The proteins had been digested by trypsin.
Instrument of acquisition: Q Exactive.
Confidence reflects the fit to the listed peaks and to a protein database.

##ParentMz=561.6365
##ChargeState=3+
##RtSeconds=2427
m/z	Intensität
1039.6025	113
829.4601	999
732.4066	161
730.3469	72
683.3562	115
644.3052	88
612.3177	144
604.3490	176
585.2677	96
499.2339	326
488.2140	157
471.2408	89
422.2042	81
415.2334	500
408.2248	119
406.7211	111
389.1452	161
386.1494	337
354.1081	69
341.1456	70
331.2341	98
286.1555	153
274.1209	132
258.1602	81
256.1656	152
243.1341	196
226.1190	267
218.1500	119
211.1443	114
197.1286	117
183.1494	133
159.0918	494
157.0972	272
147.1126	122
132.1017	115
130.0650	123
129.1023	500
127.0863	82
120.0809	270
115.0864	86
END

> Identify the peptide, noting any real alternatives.
GVVWSDPLPQC[+57.0215]IIAK
How sure: high
Other candidates: nothing close

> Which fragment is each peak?
y1+ 147.11, y2+ 218.15, y3+ 331.23, y5+ 604.35, y6+ 732.41, y7+ 829.46, y7++ 415.23, y9+ 1039.60, b2+ 157.10, b3+ 256.17, b6+ 644.31, y7-NH3++ 406.72, a2+ 129.10, internal-PL-CO 183.15, internal-PL 211.14, internal-PQ 226.12, internal-VW-CO 258.16, internal-WS 274.12, internal-VW 286.16, internal-PQC[+57.0215] 386.15, internal-WSD 389.15, internal-VWSD 488.21, internal-LPQC[+57.0215] 499.23, internal-PQC[+57.0215]II 612.32, internal-PQC[+57.0215]IIA 683.36, Imm-W 159.09

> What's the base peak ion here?
The peak at m/z 829.4601 is y7+: the last 7 residues (PQCIIAK), charge 1+.

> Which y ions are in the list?
y1, y2, y3, y5, y6, y7 and y9.

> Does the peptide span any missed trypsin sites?
Count: 0.